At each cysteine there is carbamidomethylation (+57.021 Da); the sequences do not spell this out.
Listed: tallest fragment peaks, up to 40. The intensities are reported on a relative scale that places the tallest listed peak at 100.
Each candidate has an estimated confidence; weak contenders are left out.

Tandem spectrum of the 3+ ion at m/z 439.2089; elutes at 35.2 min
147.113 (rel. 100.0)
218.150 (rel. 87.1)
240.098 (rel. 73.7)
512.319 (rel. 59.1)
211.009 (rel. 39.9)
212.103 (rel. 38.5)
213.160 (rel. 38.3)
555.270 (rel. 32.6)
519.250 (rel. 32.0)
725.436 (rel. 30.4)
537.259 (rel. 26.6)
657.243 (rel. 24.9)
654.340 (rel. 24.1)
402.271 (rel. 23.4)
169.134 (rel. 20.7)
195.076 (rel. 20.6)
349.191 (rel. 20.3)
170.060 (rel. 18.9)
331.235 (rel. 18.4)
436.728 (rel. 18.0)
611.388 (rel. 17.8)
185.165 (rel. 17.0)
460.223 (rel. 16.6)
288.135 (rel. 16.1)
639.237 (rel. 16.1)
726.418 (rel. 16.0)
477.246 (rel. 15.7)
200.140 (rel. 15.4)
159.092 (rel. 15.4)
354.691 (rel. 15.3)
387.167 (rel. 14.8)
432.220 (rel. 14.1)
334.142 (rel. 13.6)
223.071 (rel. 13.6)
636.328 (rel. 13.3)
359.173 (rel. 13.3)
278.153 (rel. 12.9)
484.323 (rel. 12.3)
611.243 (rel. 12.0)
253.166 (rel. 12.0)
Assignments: 147.113 y(1) +K, 218.150 y(2) +A, 331.235 y(3) +L, 402.271 y(4) +A, 555.270 y(5) +E(al), 654.340 y(6) +V, 436.728 y(8)++ +FA, 200.140 y(2)-H2O, 537.259 y(5)-H2O, 636.328 y(6)-H2O, 240.098 b(2)-H2O, 334.142 int(ADF)
First choice: EQADFAVEALAK plus an aluminium ion in place of three protons (+23.958 Da), site not determined
Est. probability: 90%
Could also be: none found
Neutral mass: 1314.605 Da

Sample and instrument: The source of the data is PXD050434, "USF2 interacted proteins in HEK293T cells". The sample was obtained from Homo sapiens. The sample was digested using trypsin. Spectra were acquired by HCD fragmentation; the instrument was Orbitrap Exploris 240.